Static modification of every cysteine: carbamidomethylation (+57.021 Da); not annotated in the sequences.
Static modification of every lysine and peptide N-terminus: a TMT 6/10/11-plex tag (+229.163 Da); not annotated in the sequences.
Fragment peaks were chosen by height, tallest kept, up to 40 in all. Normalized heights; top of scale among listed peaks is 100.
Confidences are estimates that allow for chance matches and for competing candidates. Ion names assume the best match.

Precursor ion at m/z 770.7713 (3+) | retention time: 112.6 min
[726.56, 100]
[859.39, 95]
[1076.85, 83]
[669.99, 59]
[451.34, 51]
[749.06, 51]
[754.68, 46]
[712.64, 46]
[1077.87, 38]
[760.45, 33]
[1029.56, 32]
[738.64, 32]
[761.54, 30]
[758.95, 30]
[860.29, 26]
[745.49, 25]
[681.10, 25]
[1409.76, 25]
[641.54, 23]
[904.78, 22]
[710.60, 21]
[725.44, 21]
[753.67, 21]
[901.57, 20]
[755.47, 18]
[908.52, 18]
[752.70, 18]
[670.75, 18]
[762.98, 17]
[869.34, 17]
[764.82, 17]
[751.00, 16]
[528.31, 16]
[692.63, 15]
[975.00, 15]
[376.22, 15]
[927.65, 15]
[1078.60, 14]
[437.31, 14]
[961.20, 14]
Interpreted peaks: y_9 859.39 | y_11 +GL 1029.56 | y_15 1409.76 | y_17^2 +SK 927.65 | b_4 901.57 | b_4^2 451.34 | b_6^2 +PG 528.31 | b_8^2 +PE 641.54 | b_9^2 +G 669.99 | b_10^2 +L 726.56 | b_13^2 +PGM 869.34 | b_14^2 +A 904.78 | b_15^2 +L 961.20 | y_8-NH3 745.49 | parent-H2O^3 764.82 | y_9 M+1 860.29
Plausible peptides:
- LNSKPGPEGLPGMALGASR (prob. 0.99)
Mods: only the fixed ones | Share of listed intensity explained: 46% | Bond coverage: 9 of 18 | Protein: Tumor necrosis factor alpha-induced protein 3 (TNFAIP3, P21580) | Protein's organism: Homo sapiens | Observed mass: 2309.292 Da

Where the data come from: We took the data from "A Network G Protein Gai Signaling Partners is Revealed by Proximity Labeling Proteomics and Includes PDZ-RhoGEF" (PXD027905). The biological source of the sample is Homo sapiens. The peptides result from digestion with trypsin. Measured on Orbitrap Fusion (CID). Fragment m/z values are accurate only to about 0.5.